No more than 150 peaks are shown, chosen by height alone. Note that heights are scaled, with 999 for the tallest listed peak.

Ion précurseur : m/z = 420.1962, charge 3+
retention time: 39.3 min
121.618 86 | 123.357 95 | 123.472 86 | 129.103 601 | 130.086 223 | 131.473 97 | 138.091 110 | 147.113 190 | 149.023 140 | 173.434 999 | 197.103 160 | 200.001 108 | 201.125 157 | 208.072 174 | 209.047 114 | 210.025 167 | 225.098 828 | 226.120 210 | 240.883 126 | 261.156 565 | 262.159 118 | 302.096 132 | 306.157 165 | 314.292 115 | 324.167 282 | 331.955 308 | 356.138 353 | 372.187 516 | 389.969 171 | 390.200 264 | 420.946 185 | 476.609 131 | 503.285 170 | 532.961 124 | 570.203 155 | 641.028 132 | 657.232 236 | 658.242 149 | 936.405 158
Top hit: VSHMGEDLENK (high)
Elemental formula: C51H83N15O20S
Monoisotopic mass: 1257.5660 Da
Backbone bonds with an ion: 5 of 10
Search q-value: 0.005
From protein: Spindle and centriole-associated protein 1 (Spice1, Q8C804)
Protein positions: 610-620
Protein's organism: Mus musculus
Measured neutral mass: 1257.567 Da
Residues the ladder does not order: V1-H3, M4-D7
Ions assigned:
  129.103 y_1-H2O
  130.086 y_1-NH3
  147.113 y_1
  261.156 y_2
  262.159 y_2 iso1
  302.096 internal-GED
  306.157 b_3-H2O
  324.167 b_3
  356.138 internal-SHM
  372.187 y_3-H2O
  390.200 y_3
  503.285 y_4

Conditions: The sample was obtained from Mus musculus. Conditions of this sample: material: testis lysate; treatment: SLX/SLXL1 antibody immunoprecipitation. The peptides come from proteins digested with trypsin. Precursor fragmentation: HCD.